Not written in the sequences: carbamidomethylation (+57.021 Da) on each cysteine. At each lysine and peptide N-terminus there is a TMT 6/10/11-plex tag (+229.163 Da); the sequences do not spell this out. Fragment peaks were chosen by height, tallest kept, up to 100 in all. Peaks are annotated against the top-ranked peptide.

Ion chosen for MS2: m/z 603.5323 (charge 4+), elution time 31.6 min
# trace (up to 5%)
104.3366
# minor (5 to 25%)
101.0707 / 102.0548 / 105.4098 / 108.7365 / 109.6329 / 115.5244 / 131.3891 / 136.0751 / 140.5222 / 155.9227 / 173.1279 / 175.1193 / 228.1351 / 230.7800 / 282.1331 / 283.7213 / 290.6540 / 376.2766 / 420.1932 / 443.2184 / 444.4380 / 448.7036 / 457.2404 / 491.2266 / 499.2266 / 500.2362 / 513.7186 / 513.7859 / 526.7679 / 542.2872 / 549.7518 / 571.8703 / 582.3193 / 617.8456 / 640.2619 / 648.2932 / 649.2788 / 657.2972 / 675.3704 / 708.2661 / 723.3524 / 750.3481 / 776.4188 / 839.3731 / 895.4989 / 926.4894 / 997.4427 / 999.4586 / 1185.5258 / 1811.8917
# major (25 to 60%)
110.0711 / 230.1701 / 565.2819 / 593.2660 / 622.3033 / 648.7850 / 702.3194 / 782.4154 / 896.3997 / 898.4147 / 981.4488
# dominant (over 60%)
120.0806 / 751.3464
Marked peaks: 175.12 [y1], 443.22 [y3], 542.29 [y4], 702.32 [y5], 839.37 [y6], 420.19 [y6++], 896.40 [y7], 448.70 [y7++], 997.44 [y8], 499.23 [y8++], 549.75 [y9++], 1185.53 [y10], 593.27 [y10++], 657.30 [y11++], 565.28 [b3], 622.30 [b4], 751.35 [b5], 898.41 [b6], 999.46 [b7], 648.29 [y11-H2O++], 648.79 [y11-NH3++], 723.35 [a5], 228.14 [internal-VQ], 101.07 [imm. Q], 102.05 [imm. E], 110.07 [imm. H], 120.08 [imm. F], 136.08 [imm. Y], 230.17 [intact tag]
Proposed peptides:
1) YGDGEFTVQSTTGHCVHMR [99%]
Mass error: +0.2 ppm
Backbone bonds with an ion: 15 of 18
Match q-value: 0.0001
Taxon: Felis catus
Observed mass: 2410.100 Da
Order not shown by the fragments: Y1-D3, H17-M18

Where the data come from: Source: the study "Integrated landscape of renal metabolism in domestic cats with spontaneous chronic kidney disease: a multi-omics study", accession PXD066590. Sampled organism(s): Felis catus. Sample details: material: kidney medulla. The protease used was trypsin. Recorded on Orbitrap Fusion Lumos.